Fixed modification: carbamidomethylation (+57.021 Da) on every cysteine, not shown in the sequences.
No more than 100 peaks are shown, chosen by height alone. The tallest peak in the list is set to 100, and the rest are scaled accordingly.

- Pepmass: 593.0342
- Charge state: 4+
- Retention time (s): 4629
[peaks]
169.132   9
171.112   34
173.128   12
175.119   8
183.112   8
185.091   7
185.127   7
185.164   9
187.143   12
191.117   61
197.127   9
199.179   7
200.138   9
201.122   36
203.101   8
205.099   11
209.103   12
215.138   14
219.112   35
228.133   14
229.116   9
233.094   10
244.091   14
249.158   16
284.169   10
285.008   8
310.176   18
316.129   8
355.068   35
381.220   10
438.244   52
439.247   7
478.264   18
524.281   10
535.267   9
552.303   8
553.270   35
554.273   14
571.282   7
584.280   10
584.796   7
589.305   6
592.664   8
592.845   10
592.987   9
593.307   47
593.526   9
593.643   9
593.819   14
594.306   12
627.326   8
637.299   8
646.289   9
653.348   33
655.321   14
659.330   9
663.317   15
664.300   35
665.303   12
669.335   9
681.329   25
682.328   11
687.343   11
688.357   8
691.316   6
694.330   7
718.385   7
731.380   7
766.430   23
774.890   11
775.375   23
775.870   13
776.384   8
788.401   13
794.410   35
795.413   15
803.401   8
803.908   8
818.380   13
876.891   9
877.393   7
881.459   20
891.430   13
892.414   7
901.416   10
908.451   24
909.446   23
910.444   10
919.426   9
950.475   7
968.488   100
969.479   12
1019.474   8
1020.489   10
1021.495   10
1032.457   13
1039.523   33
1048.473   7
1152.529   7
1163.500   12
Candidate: GLMTTIHAYTQDQ(+0.98)NLQDGPHK 0.55; alternatively GLMTTIHAYTQ(+0.98)DQNLQDGPHK 0.35
These differ only in where the modification sits.
Measured neutral mass: 2368.108 Da
Explained peaks (first sequence): 171.11 b2, 191.12 y3^2+, 284.17 y2, 381.22 y3, 438.24 y4, 439.25 y4 isotope, 535.27 y5-H2O, 553.27 y5, 554.27 y5 isotope, 663.32 y6-H2O, 664.30 y6-NH3, 665.30 y6-NH3 isotope, 681.33 y6, 682.33 y6 isotope, 691.32 y12^2+, 794.41 y7, 795.41 y7 isotope, 876.89 y15^2+, 877.39 y15^2+ isotope, 891.43 y8-NH3, 908.45 y8, 909.45 y8 isotope, 910.44 y8 2nd isotope, 1019.47 y9-H2O, 1152.53 y10

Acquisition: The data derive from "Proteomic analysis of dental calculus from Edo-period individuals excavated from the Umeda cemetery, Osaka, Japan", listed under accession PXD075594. Conditions of this sample: organism: Homo sapiens; material: dental calculus (archaeological). Enzyme: trypsin. Fragmentation: HCD; instrument: Q Exactive Plus.